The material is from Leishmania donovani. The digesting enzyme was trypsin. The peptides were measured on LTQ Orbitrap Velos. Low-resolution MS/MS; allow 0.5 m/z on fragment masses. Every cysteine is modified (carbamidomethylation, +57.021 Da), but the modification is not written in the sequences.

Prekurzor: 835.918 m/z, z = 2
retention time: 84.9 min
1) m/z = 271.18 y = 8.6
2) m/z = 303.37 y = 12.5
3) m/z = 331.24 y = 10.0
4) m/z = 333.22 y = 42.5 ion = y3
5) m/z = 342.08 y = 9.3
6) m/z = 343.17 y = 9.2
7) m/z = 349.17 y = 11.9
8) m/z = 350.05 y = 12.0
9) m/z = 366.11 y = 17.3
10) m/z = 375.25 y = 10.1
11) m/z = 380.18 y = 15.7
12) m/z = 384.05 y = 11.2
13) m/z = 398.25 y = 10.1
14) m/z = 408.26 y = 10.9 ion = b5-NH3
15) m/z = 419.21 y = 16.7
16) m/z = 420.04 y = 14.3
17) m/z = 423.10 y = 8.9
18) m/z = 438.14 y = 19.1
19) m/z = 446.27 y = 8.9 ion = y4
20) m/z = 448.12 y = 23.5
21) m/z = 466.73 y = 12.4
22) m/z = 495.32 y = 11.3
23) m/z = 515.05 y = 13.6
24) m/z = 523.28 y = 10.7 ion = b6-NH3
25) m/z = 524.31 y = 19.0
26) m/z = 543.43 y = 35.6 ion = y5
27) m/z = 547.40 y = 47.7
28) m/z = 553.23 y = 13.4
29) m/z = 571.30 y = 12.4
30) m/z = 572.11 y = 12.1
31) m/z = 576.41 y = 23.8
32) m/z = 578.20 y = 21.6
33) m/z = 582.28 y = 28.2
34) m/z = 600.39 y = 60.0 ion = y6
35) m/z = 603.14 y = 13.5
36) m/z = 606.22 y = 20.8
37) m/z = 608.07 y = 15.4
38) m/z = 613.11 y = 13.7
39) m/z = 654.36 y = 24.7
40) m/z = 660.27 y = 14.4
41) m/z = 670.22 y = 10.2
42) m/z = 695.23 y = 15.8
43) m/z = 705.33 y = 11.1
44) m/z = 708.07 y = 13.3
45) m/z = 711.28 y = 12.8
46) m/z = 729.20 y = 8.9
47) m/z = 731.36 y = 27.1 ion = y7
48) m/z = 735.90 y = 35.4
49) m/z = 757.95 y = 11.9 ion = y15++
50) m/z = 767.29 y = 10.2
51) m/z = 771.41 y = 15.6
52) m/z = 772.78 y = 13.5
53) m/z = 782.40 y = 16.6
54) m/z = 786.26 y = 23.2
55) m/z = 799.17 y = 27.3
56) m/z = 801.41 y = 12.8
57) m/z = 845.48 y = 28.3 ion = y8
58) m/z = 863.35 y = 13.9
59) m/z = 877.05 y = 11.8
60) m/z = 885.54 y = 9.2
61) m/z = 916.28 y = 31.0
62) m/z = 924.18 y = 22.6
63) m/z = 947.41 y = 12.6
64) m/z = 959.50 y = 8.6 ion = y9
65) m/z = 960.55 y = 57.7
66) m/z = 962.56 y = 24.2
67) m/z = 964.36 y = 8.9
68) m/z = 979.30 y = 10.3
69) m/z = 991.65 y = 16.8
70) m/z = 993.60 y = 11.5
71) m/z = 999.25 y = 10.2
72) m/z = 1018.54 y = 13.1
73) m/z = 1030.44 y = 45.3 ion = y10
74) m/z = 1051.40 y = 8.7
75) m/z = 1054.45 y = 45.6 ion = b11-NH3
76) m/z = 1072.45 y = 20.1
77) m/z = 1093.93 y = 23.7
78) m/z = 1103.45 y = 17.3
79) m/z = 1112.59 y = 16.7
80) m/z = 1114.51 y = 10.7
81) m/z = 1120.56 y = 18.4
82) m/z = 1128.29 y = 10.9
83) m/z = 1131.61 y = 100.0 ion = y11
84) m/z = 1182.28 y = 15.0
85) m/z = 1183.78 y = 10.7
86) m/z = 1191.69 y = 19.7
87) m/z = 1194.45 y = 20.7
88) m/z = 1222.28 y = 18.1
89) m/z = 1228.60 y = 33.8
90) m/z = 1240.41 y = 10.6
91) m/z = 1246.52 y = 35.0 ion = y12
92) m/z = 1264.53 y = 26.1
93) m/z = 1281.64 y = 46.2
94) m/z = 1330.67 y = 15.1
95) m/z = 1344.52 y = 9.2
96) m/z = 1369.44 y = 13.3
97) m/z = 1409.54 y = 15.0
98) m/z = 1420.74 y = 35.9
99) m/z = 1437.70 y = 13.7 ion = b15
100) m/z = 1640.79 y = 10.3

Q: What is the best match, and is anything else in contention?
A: VGPGNDTANNMGPLVSK
Estimated confidence: near certain

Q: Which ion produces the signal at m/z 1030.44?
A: That peak, m/z 1030.44, is y10: the last 10 residues (ANNMGPLVSK), charge 1+.

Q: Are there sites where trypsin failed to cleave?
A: There are none.

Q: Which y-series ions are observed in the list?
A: y3, y4, y5, y6, y7, y8, y9, y10, y11, y12 and y15.